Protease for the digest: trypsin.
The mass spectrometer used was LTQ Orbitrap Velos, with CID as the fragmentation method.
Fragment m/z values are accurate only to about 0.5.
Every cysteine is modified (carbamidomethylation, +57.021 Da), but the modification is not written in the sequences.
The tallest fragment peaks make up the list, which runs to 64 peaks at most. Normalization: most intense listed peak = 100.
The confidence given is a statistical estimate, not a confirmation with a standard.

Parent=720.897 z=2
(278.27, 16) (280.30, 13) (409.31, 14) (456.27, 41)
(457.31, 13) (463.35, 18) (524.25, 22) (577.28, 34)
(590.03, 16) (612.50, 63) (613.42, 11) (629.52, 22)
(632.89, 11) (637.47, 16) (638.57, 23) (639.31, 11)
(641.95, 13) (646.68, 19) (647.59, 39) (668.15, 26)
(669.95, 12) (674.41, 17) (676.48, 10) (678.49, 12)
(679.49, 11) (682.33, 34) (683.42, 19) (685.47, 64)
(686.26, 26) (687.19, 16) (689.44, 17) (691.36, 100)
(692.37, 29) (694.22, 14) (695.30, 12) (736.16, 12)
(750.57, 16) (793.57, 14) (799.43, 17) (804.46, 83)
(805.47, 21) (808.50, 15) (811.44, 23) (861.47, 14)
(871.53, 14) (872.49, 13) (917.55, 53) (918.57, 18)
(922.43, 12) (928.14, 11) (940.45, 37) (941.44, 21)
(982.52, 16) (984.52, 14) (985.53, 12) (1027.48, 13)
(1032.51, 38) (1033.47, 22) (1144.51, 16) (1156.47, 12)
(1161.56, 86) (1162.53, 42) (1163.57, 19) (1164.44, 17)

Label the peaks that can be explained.
y2 = 278.27; y4 = 463.35; y5 = 577.28; y6 = 691.36; y7 = 804.46; y8 = 917.55; y9 = 1032.51; y10 = 1161.56; y11 2+ = 647.59; b2 = 280.30; b3 = 409.31; b4 = 524.25; b5 = 637.47; y10-NH3 = 1144.51; y6 iso1 = 692.37; y7 iso1 = 805.47; y8 iso1 = 918.57; y9 iso1 = 1033.47; y10 iso1 = 1162.53

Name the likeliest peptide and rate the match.
FK[+4.0251]EDLLNNGQPR[+6.0201] 99%

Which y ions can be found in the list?
y2, y4, y5, y6, y7, y8, y9, y10 and y11.